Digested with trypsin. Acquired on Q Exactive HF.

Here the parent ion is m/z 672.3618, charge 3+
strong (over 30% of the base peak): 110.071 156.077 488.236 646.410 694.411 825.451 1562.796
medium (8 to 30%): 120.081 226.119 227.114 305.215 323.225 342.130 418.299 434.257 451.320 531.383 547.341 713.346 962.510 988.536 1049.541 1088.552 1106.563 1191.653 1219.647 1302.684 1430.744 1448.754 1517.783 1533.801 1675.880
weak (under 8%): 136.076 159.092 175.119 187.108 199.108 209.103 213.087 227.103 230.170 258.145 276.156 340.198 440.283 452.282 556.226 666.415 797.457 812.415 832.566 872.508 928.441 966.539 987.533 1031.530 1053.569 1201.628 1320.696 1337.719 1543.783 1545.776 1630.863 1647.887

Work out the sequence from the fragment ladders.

The neutral mass of the precursor (m/z 672.3618, 3+) is 2014.064 Da.

We read the y series from the C-terminus, starting from water plus a proton (19.018):
y1 156.077: +137.059 = H
y2 227.114: +71.037 = A
y3 340.198: +113.084 = L/I
y? 966.539: +626.341 = a stretch that the mass alone does not identify
y? 1053.569: +87.030 = S
Subtract the last y ion from the whole peptide (MH+): 961.50 = a stretch that the mass alone does not identify

b series, reading in from the N-terminus, initial value a proton (1.007):
b1 434.257: +433.250 = E with the terminal +304.21
b2 547.341: +113.084 = L/I
b3 694.411: +147.070 = F
b4 825.451: +131.040 = M
b5 962.510: +137.059 = H
b6 1049.541: +87.031 = S
b7 1106.563: +57.022 = G
b8 1219.647: +113.084 = L/I
b9 1320.696: +101.049 = T
b10 1448.754: +128.058 = Q
b11 1562.796: +114.042 = N
b12 1675.880: +113.084 = L/I
Delta (MH+ - H2O - last b): 321.18 = a stretch that the mass alone does not identify

For the matched peptide, (+304.21)-EIFMHSGLTQNLLAH, the calculated mass is 2014.063 Da. Telling L from I takes more than these masses.

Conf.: near certain, 99%
Marked peaks:
y1: 156.077
y2: 227.114
y3: 340.198
y9: 966.539
y10: 1053.569
b1: 434.257
b2: 547.341
b3: 694.411
b4: 825.451
b5: 962.510
b6: 1049.541
b7: 1106.563
b8: 1219.647
b9: 1320.696
b10: 1448.754
b11: 1562.796
b12: 1675.880
y2-H2O: 209.103
b6-H2O: 1031.530
b7-H2O: 1088.552
b8-H2O: 1201.628
b9-H2O: 1302.684
b10-H2O: 1430.744
b11-NH3: 1545.776
a3: 666.415
a4: 797.457
a8: 1191.653
a12: 1647.887
int(SGL): 258.145
immonium H: 110.071
immonium F: 120.081
cleaved tag: 305.215